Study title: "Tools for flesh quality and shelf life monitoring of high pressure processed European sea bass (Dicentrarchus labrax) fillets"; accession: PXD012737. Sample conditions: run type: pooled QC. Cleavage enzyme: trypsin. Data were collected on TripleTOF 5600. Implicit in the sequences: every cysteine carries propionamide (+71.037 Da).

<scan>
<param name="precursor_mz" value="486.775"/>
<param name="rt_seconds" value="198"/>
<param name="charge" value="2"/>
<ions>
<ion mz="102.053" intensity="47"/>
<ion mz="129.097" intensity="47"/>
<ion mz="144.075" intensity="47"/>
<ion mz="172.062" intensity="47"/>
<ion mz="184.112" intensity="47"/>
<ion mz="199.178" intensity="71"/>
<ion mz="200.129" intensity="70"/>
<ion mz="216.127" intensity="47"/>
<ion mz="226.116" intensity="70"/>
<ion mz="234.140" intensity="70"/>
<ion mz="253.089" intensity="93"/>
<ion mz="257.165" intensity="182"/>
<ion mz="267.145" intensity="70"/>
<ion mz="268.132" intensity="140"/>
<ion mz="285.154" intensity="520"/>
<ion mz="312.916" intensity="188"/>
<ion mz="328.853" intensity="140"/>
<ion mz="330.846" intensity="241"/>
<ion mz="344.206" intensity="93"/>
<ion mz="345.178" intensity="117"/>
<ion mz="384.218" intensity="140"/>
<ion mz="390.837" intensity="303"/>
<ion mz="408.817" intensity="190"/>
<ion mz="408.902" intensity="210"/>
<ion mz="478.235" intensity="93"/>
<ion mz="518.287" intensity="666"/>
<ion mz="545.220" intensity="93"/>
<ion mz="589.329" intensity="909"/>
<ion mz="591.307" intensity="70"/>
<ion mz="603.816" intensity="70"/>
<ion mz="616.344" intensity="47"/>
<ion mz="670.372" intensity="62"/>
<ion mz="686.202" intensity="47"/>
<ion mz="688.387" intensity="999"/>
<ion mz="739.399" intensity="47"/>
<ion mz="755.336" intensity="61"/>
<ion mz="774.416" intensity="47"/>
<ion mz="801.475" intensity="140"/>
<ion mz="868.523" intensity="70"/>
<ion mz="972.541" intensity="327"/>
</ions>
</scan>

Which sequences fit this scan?
- NGLVAGVQSK | near certain

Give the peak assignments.
234.140 = y2 +SK; 518.287 = y5 +GVQ; 589.329 = y6 +A; 688.387 = y7 +V; 801.475 = y8 +L; 285.154 = b3 +NGL; 384.218 = b4 +V; 739.399 = b8; 345.178 = y3-NH3; 670.372 = y7-H2O; 267.145 = b3-H2O; 268.132 = b3-NH3; 144.075 = a2; 972.541 = prec

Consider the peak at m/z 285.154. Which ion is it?
The ion at m/z 285.154 is b3, corresponding to the first 3 residues (NGL), charge 1+.

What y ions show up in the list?
y2, y5, y6, y7 and y8.

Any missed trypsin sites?
No.